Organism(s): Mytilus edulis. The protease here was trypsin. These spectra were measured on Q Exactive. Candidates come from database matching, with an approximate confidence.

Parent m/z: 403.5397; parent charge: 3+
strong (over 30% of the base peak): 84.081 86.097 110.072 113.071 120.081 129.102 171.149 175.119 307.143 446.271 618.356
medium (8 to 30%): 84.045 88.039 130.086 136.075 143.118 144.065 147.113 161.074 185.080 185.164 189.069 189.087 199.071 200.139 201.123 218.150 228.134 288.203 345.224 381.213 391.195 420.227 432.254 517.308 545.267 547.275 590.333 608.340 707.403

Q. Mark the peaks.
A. 175.12: y1 +R, 432.25: y3 +KE, 547.28: y4 +D, 381.21: y6^2 +TL, 84.05: imm. E-18, 84.08: imm. K-17, 86.10: imm. L/I, 88.04: imm. D, 110.07: imm. H, 120.08: imm. F, 136.08: imm. Y

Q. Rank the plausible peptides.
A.
  HFYTLDKER	high, 98%

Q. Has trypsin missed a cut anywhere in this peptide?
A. No cut occurred after K7, so the count is 1.

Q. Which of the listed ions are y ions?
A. y1, y3, y4 and y6.

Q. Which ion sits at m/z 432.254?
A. That's y3 at m/z 432.254, in other words the last 3 residues (KER), charge 1+.